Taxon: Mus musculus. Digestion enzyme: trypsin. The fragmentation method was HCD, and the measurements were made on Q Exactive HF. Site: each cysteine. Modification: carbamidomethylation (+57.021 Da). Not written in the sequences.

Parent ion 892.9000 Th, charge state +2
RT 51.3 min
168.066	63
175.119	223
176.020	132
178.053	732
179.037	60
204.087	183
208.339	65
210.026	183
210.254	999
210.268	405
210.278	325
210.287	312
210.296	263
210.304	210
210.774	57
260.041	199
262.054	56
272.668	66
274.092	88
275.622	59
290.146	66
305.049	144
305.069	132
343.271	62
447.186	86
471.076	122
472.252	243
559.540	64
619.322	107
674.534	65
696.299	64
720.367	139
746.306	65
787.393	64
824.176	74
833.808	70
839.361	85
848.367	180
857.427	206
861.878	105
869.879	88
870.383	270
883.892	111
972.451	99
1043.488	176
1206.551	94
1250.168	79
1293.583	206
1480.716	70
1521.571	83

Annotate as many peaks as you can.
175.119 y(1) | 472.252 y(4) | 619.322 y(5) | 720.367 y(6) | 857.427 y(7) | 883.892 prec-18^2 | 972.451 y(8) | 1043.488 y(9) | 1206.551 y(10) | 1293.583 y(11)

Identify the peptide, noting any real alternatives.
FSEGASYADHTFPAER
Confidence in the match: 99%